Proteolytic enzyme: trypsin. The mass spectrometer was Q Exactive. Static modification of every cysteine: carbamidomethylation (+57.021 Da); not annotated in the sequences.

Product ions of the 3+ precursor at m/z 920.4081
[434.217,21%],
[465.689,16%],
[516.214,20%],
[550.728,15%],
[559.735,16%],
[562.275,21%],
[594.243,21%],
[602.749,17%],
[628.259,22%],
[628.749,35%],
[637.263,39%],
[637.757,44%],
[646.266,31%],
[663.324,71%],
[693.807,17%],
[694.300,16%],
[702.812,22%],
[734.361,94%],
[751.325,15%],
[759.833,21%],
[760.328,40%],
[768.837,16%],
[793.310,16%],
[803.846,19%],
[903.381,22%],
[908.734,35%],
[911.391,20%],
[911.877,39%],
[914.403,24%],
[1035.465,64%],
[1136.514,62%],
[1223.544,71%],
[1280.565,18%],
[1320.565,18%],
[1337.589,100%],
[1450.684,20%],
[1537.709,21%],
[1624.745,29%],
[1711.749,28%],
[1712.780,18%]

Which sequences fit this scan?
QASHAEGEHTSSSLNSTDWATQMQR - very strong, 99%

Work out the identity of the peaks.
y11 1337.589
y6 734.361
y10 1223.544
y5 663.324
y8 1035.465
y9 1136.514
b15-NH3^2+ 760.328
b18-NH3^2+ 911.877
b13-H2O^2+ 646.266
y14 1624.745
p-H2O^3+ 914.403
b14-H2O^2+ 702.812
y13 1537.709
b15-H2O^2+ 759.833
y3 434.217
y4 562.275
y12 1450.684
b18-H2O^2+ 911.391
b10-NH3^2+ 516.214
b16-NH3^2+ 803.846
y11-NH3 1320.565
y23^2+ 1280.565
b12-H2O^2+ 602.749
b8-NH3 793.310
b15^2+ 768.837
b9-NH3^2+ 465.689

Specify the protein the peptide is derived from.
Uncharacterized protein (C3747_136g108, A0A2V2W9E3, Trypanosoma cruzi), residues 49 to 73 (not unique: other genes encoding it, 2).

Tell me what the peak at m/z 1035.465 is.
Identity of m/z 1035.465: y8 - the last 8 residues (DWATQMQR), charge 1+.